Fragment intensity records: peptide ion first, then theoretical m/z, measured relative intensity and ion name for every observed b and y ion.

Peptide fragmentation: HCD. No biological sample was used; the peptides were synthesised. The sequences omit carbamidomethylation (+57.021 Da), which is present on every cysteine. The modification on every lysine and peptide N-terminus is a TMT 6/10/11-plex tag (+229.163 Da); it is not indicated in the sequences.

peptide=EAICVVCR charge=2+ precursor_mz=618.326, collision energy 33
Peak: 175.119 / 91.0 [y1+]
Peak: 335.150 / 14.0 [y2+]
Peak: 359.213 / 69.0 [b1+]
Peak: 430.250 / 48.0 [b2+]
Peak: 434.218 / 9.0 [y3+]
Peak: 533.286 / 15.0 [y4+]
Peak: 543.334 / 55.0 [b3+]
Peak: 693.317 / 33.0 [y5+]
Peak: 703.365 / 63.0 [b4+]
Peak: 802.433 / 100.0 [b5+]
Peak: 806.401 / 27.0 [y6+]
Peak: 877.438 / 72.0 [y7+]
Peak: 901.501 / 79.0 [b6+]
Peak: 1061.532 / 23.0 [b7+]

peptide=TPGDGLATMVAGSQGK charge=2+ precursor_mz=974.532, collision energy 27
Peak: 331.218 / 100.0 [b1+]
Peak: 376.276 / 19.0 [y1+]
Peak: 433.297 / 33.0 [y2+]
Peak: 485.292 / 4.0 [b3+]
Peak: 561.356 / 15.0 [y3+]
Peak: 600.319 / 81.0 [b4+]
Peak: 648.388 / 15.0 [y4+]
Peak: 657.341 / 9.0 [b5+]
Peak: 705.409 / 48.0 [y5+]
Peak: 770.425 / 16.0 [b6+]
Peak: 776.446 / 64.0 [y6+]
Peak: 809.427 / 33.0 [y15++]
Peak: 841.462 / 17.0 [b7+]
Peak: 875.515 / 31.0 [y7+]
Peak: 942.509 / 20.0 [b8+]
Peak: 1006.555 / 25.0 [y8+]
Peak: 1073.550 / 16.0 [b9+]
Peak: 1107.603 / 31.0 [y9+]
Peak: 1172.618 / 19.0 [b10+]
Peak: 1178.640 / 29.0 [y10+]
Peak: 1243.655 / 12.0 [b11+]
Peak: 1291.724 / 5.0 [y11+]
Peak: 1300.677 / 4.0 [b12+]
Peak: 1348.746 / 59.0 [y12+]
Peak: 1387.709 / 4.0 [b13+]
Peak: 1463.773 / 7.0 [y13+]
Peak: 1515.767 / 4.0 [b14+]
Peak: 1520.794 / 5.0 [y14+]
Peak: 1572.789 / 3.0 [b15+]
Peak: 1617.847 / 59.0 [y15+]

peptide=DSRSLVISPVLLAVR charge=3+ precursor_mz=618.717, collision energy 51
Peak: 175.119 / 100.0 [y1+]
Peak: 274.187 / 11.0 [y2+]
Peak: 294.669 / 44.0 [b3++]
Peak: 338.185 / 27.0 [b4++]
Peak: 345.197 / 48.0 [b1+]
Peak: 394.727 / 30.0 [b5++]
Peak: 432.229 / 18.0 [b2+]
Peak: 444.261 / 59.0 [b6++]
Peak: 458.309 / 25.0 [y4+]
Peak: 500.803 / 21.0 [b7++]
Peak: 544.319 / 54.0 [b8++]
Peak: 571.393 / 26.0 [y5+]
Peak: 588.330 / 4.0 [b3+]
Peak: 592.845 / 28.0 [b9++]
Peak: 642.380 / 20.0 [b10++]
Peak: 670.461 / 15.0 [y6+]
Peak: 675.362 / 5.0 [b4+]
Peak: 698.922 / 3.0 [b11++]
Peak: 755.477 / 3.0 [y14++]
Peak: 767.514 / 24.0 [y7+]
Peak: 788.446 / 8.0 [b5+]
Peak: 854.546 / 15.0 [y8+]
Peak: 887.515 / 12.0 [b6+]
Peak: 967.630 / 12.0 [y9+]
Peak: 1066.698 / 4.0 [y10+]
Peak: 1087.631 / 4.0 [b8+]

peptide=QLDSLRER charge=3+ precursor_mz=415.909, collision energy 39
Peak: 175.119 / 28.0 [y1+]
Peak: 230.635 / 1.0 [y3++]
Peak: 287.177 / 4.0 [y4++]
Peak: 304.162 / 11.0 [y2+]
Peak: 330.693 / 100.0 [y5++]
Peak: 358.229 / 42.0 [b1+]
Peak: 388.206 / 3.0 [y6++]
Peak: 444.749 / 5.0 [y7++]
Peak: 471.313 / 10.0 [b2+]
Peak: 471.782 / 3.0 [b6++]
Peak: 586.340 / 23.0 [b3+]
Peak: 660.379 / 1.0 [y5+]
Peak: 673.372 / 4.0 [b4+]

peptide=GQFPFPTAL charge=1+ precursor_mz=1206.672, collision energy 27
Peak: 287.192 / 3.0 [b1+]
Peak: 401.239 / 24.0 [y4+]
Peak: 415.250 / 24.0 [b2+]
Peak: 548.308 / 3.0 [y5+]
Peak: 562.319 / 99.0 [b3+]
Peak: 645.361 / 25.0 [y6+]
Peak: 659.371 / 10.0 [b4+]
Peak: 792.429 / 15.0 [y7+]
Peak: 806.440 / 100.0 [b5+]
Peak: 903.493 / 3.0 [b6+]
Peak: 920.488 / 2.0 [y8+]
Peak: 1004.540 / 22.0 [b7+]
Peak: 1075.577 / 24.0 [b8+]

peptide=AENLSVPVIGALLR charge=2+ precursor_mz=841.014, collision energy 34
Peak: 175.119 / 50.0 [y1+]
Peak: 288.203 / 3.0 [y2+]
Peak: 301.207 / 30.0 [b1+]
Peak: 401.287 / 3.0 [y3+]
Peak: 430.250 / 39.0 [b2+]
Peak: 472.324 / 3.0 [y4+]
Peak: 529.346 / 11.0 [y5+]
Peak: 544.293 / 38.0 [b3+]
Peak: 642.430 / 4.0 [y6+]
Peak: 657.377 / 34.0 [b4+]
Peak: 744.409 / 55.0 [b5+]
Peak: 838.551 / 85.0 [y8+]
Peak: 843.477 / 100.0 [b6+]
Peak: 937.619 / 19.0 [y9+]
Peak: 1024.651 / 50.0 [y10+]
Peak: 1039.599 / 20.0 [b8+]
Peak: 1137.735 / 21.0 [y11+]
Peak: 1152.683 / 10.0 [b9+]
Peak: 1251.778 / 37.0 [y12+]
Peak: 1280.741 / 10.0 [b11+]
Peak: 1380.821 / 27.0 [y13+]
Peak: 1393.825 / 5.0 [b12+]
Peak: 1506.909 / 12.0 [b13+]

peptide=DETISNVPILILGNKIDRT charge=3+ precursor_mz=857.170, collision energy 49
Peak: 276.167 / 37.0 [y2+]
Peak: 345.197 / 47.0 [b1+]
Peak: 391.194 / 4.0 [y3+]
Peak: 474.240 / 60.0 [b2+]
Peak: 504.278 / 2.0 [y4+]
Peak: 575.287 / 100.0 [b3+]
Peak: 688.371 / 39.0 [b4+]
Peak: 775.404 / 37.0 [b5+]
Peak: 889.446 / 51.0 [b6+]
Peak: 988.515 / 13.0 [b7+]
Peak: 1032.600 / 5.0 [y7+]
Peak: 1145.684 / 4.0 [y8+]
Peak: 1258.768 / 4.0 [y9+]
Peak: 1371.852 / 2.0 [y10+]
Peak: 1581.989 / 3.0 [y12+]

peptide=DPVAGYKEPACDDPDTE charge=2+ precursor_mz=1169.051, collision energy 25
Peak: 345.197 / 26.0 [b1+]
Peak: 461.188 / 5.0 [y4+]
Peak: 541.318 / 3.0 [b3+]
Peak: 576.215 / 2.0 [y5+]
Peak: 612.355 / 5.0 [b4+]
Peak: 659.874 / 4.0 [b8++]
Peak: 669.377 / 2.0 [b5+]
Peak: 743.919 / 3.0 [b10++]
Peak: 823.934 / 4.0 [b11++]
Peak: 832.440 / 2.0 [b6+]
Peak: 851.272 / 1.0 [y7+]
Peak: 881.448 / 28.0 [b12++]
Peak: 938.961 / 100.0 [b13++]
Peak: 987.488 / 1.0 [b14++]
Peak: 996.957 / 5.0 [y16++]
Peak: 1019.362 / 8.0 [y9+]
Peak: 1045.001 / 28.0 [b15++]
Peak: 1095.525 / 8.0 [b16++]
Peak: 1148.405 / 1.0 [y10+]
Peak: 1189.698 / 2.0 [b7+]
Peak: 1318.741 / 6.0 [b8+]

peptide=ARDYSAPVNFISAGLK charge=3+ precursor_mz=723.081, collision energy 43
Peak: 286.671 / 18.0 [b3++]
Peak: 368.203 / 3.0 [b4++]
Peak: 376.276 / 94.0 [y1+]
Peak: 411.719 / 16.0 [b5++]
Peak: 447.238 / 33.0 [b6++]
Peak: 457.308 / 4.0 [b2+]
Peak: 489.360 / 21.0 [y2+]
Peak: 495.764 / 80.0 [b7++]
Peak: 545.298 / 39.0 [b8++]
Peak: 546.381 / 51.0 [y3+]
Peak: 572.335 / 9.0 [b3+]
Peak: 602.320 / 100.0 [b9++]
Peak: 617.418 / 32.0 [y4+]
Peak: 675.854 / 9.0 [b10++]
Peak: 704.450 / 64.0 [y5+]
Peak: 732.396 / 1.0 [b11++]
Peak: 735.399 / 2.0 [b4+]
Peak: 817.534 / 11.0 [y6+]
Peak: 822.431 / 7.0 [b5+]
Peak: 893.468 / 23.0 [b6+]
Peak: 964.603 / 3.0 [y7+]
Peak: 990.521 / 2.0 [b7+]
Peak: 1078.646 / 1.0 [y8+]
Peak: 1089.589 / 7.0 [b8+]
Peak: 1203.632 / 15.0 [b9+]

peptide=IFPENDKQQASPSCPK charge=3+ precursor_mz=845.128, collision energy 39
Peak: 237.168 / 2.0 [y2++]
Peak: 343.254 / 100.0 [b1+]
Peak: 376.276 / 18.0 [y1+]
Peak: 409.226 / 2.0 [y5++]
Peak: 473.328 / 100.0 [y2+]
Peak: 490.323 / 64.0 [b2+]
Peak: 587.375 / 1.0 [b3+]
Peak: 633.359 / 18.0 [y3+]
Peak: 651.877 / 7.0 [b7++]
Peak: 715.906 / 12.0 [b8++]
Peak: 716.418 / 18.0 [b4+]
Peak: 720.391 / 8.0 [y4+]
Peak: 779.935 / 17.0 [b9++]
Peak: 794.948 / 17.0 [y10++]
Peak: 815.454 / 10.0 [b10++]
Peak: 817.444 / 52.0 [y5+]
Peak: 830.461 / 6.0 [b5+]
Peak: 858.970 / 8.0 [b11++]
Peak: 904.476 / 19.0 [y6+]
Peak: 909.483 / 3.0 [y12++]
Peak: 945.488 / 18.0 [b6+]
Peak: 975.513 / 12.0 [y7+]
Peak: 1022.530 / 14.0 [y14++]
Peak: 1031.027 / 2.0 [b14++]
Peak: 1096.065 / 6.0 [y15++]
Peak: 1103.572 / 5.0 [y8+]
Peak: 1231.630 / 2.0 [y9+]

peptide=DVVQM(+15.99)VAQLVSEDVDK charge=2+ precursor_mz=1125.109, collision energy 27
Peak: 376.276 / 100.0 [y1+]
Peak: 543.334 / 50.0 [b3+]
Peak: 590.371 / 50.0 [y3+]
Peak: 671.393 / 25.0 [b4+]
Peak: 917.496 / 25.0 [b6+]
Peak: 921.473 / 50.0 [y6+]
Peak: 1020.541 / 25.0 [y7+]
Peak: 1116.592 / 100.0 [b8+]

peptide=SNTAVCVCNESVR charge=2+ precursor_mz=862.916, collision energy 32
Peak: 175.119 / 4.0 [y1+]
Peak: 317.202 / 2.0 [b1+]
Peak: 361.219 / 3.0 [y3+]
Peak: 431.245 / 2.0 [b2+]
Peak: 532.293 / 2.0 [b3+]
Peak: 603.330 / 4.0 [b4+]
Peak: 702.398 / 5.0 [b5+]
Peak: 764.336 / 1.0 [y6+]
Peak: 862.429 / 9.0 [b6+]
Peak: 863.404 / 100.0 [y7+]
Peak: 961.497 / 3.0 [b7+]
Peak: 1023.435 / 3.0 [y8+]
Peak: 1121.528 / 1.0 [b8+]
Peak: 1122.503 / 3.0 [y9+]
Peak: 1193.540 / 2.0 [y10+]
Peak: 1294.588 / 1.0 [y11+]
Peak: 1364.614 / 1.0 [b10+]
Peak: 1408.631 / 2.0 [y12+]